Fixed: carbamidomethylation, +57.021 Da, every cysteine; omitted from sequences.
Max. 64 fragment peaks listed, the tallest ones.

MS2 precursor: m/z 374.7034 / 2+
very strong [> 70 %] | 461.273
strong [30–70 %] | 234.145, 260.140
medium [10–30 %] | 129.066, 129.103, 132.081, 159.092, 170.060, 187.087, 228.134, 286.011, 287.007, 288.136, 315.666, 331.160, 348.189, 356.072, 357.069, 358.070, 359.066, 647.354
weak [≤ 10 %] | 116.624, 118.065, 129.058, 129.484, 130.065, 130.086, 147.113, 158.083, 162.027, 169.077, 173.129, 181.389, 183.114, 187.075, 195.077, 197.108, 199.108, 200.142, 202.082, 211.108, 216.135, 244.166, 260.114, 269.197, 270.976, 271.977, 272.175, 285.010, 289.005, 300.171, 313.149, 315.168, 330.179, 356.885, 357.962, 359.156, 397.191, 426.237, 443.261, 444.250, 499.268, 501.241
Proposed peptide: TWLNSK (prob. 99%)
Modified residues: none
Explained intensity: 59%
Bond coverage: 5 of 5
Labelled peaks: 129.103 [y1-18]; 130.086 [y1-17]; 147.113 [y1]; 159.092 [imm(W)]; 200.142 [internal LN-28]; 202.082 [internal NS]; 216.135 [y2-18]; 228.134 [internal LN]; 234.145 [y2]; 260.140 [a2]; 272.175 [internal WL-28]; 288.136 [b2]; 300.171 [internal WL]; 315.168 [internal LNS]; 315.666 [y5-17^2+]; 330.179 [y3-18]; 331.160 [y3-17]; 348.189 [y3]; 443.261 [y4-18]; 444.250 [y4-17]; 461.273 [y4]; 647.354 [y5]

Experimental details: Species sampled: Homo sapiens. Digestion: trypsin. Fragment ions were generated by HCD.